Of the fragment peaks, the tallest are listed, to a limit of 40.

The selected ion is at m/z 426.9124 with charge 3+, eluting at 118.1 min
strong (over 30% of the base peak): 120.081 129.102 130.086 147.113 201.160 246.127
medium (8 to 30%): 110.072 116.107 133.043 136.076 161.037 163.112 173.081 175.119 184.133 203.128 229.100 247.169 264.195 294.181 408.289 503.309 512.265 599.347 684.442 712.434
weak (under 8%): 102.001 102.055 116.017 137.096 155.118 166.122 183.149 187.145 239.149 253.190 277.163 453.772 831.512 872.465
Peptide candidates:
- C(+57.02)LVRLETLFK [secure, 99%]
Molecular formula: C58H99N15O15S | Precursor error: -0.9 ppm | Share of listed intensity explained: 51% | Backbone bonds with an ion: 5 of 9 | Protein: Calpain-2 catalytic subunit (CAPN2, P17655) | Order taken from the database: C1-L2, R4-T7
Labelled peaks: 102.06 (immonium E); 120.08 (immonium F); 129.10 (y1-H2O+); 130.09 (y1-NH3+); 133.04 (a1+); 147.11 (y1+); 246.13 (a2+); 294.18 (y2+); 453.77 (y7++); 503.31 (y8++); 512.27 (b4-NH3+); 872.47 (b7+)

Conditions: The origin of the sample is Homo sapiens. The sample: material: peripheral blood mononuclear cells; treatment: inflammatory stimulation; extract: cytoplasmic protein fraction; method: Q Exactive, shotgun LC-MS/MS. Proteolysis: trypsin. Fragment ions were generated by HCD.